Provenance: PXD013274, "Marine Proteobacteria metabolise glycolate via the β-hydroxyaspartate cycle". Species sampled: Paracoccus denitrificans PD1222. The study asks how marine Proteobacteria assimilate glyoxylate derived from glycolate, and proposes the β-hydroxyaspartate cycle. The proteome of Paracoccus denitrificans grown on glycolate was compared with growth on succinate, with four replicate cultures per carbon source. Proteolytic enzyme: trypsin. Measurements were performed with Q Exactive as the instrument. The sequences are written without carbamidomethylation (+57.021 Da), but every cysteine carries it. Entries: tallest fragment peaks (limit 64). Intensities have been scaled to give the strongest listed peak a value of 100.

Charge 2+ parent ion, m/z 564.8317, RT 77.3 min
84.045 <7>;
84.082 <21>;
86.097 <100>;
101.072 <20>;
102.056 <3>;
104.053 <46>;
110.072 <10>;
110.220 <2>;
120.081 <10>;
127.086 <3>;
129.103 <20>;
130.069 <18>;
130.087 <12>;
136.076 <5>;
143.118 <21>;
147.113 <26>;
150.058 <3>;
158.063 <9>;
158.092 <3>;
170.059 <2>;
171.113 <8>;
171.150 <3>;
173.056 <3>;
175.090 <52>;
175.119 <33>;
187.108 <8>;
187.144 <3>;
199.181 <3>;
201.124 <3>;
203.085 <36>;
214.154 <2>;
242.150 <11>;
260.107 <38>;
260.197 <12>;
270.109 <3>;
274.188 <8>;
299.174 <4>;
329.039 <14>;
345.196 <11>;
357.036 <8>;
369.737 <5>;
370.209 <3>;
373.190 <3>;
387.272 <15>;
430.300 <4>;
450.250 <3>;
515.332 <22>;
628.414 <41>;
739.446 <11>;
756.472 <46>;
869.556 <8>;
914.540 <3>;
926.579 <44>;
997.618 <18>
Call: MAGLQLQLVR
Match confidence: 99%
Modifications: none; Formula: C49H89N15O13S; Precursor mass error: +0.3 ppm; Share of listed intensity explained: 74%; Cleavages seen: 9 of 9; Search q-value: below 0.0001; Protein match: ADP/GDP-polyphosphate phosphotransferase (Pden_4500, A1BAM0); Neutral mass: 1127.649 Da
Matched peaks: y1 175.119 | y2 274.188 | y3 387.272 | y4 515.332 | y5 628.414 | y6 756.472 | y7 869.556 | y8 926.579 | y9 997.618 | b2 203.085 | b3 260.107 | b4 373.190 | y1-NH3 158.092 | y6-NH3 739.446 | a2 175.090 | a4 345.196 | int(GL-CO) 143.118 | int(GL) 171.113 | int(LQ-CO) 214.154 | int(LQ) 242.150 | int(GLQ) 299.174 | int(QLQ) 370.209 | Imm-Q-NH3 84.045 | Imm-L/I 86.097 | Imm-Q 101.072 | Imm-M 104.053